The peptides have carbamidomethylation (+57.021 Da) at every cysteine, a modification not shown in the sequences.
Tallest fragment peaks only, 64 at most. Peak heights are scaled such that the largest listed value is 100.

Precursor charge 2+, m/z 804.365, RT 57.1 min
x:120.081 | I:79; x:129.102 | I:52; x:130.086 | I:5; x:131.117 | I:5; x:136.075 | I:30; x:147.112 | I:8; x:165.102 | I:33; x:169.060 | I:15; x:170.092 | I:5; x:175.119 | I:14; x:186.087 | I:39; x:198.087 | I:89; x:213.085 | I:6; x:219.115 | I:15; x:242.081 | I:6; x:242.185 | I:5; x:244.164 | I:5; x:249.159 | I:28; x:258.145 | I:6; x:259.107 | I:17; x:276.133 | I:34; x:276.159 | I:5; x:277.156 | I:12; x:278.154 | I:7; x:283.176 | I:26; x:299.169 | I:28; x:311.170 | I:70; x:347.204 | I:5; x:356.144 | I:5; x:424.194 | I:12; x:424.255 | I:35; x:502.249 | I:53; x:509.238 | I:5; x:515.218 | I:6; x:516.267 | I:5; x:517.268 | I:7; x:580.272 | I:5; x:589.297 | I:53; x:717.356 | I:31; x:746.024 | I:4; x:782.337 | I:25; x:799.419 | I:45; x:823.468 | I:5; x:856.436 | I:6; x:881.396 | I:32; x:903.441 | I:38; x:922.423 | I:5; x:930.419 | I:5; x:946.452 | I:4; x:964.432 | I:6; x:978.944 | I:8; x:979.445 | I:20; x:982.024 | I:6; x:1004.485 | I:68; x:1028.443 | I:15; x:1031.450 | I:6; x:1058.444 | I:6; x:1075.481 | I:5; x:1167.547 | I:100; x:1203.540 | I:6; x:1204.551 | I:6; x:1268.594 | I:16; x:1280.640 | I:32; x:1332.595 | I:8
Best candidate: FQEGAEM(+15.99)PLSPEEK
Chance of being right: 99%
Other possibilities: -
PTMs: oxidation on M7
Monoisotopic mass: 1606.7185 Da
Explained intensity: 26%
Peaks accounted for:
ion	m/z
F immonium	120.081
y1-18	129.102
y1-17	130.086
y1	147.112
y2-18	258.145
b2-17	259.107
b2	276.133
y2	276.159
PEE internal	356.144
y4	502.249
b5-18	515.218
y7	799.419
y8	946.452
b11	1203.540
b11 isotope	1204.551
y12-64	1268.594

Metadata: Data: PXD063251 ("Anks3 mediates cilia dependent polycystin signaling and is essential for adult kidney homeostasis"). The sample derives from Mus musculus. Conditions of this sample: strain: Pkd1 flox/flox; Pax8rtTA; TetOCre; material: primary kidney cell culture; extract: anti-Anks3 immunoprecipitate, 75 kDa gel band. Enzyme: trypsin. Spectra were acquired on Q Exactive Plus.